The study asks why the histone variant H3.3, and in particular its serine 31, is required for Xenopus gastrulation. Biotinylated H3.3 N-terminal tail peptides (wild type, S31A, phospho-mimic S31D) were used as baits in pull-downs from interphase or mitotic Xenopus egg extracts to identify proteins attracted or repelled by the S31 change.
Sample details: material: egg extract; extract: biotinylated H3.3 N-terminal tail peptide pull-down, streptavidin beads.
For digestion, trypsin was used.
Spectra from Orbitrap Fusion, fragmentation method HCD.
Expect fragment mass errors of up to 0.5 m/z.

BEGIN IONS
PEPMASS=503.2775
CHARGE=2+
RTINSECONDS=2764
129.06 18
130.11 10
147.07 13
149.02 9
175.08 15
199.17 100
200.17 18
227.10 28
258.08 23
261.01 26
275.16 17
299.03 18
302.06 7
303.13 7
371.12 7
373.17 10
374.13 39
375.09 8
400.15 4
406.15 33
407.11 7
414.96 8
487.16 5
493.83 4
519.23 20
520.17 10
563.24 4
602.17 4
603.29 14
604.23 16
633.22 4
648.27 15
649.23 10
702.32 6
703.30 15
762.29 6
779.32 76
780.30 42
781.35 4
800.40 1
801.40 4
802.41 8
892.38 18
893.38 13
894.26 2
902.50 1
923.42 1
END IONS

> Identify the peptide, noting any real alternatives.
IIMEIMQK
P(correct): 0.99
Next best: none close

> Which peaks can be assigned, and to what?
a2 at 199.17 | y6 at 779.32 | y6 13C at 780.30 | y3 at 406.15 | b2 at 227.10 | y2-NH3 at 258.08 | y4 at 519.23 | y1-H2O at 129.06 | y7 at 892.38 | y2 at 275.16 | y5 at 648.27 | a6 at 703.30 | y7 13C at 893.38 | y1 at 147.07 | y3 13C at 407.11 | y6-NH3 at 762.29 | b4 at 487.16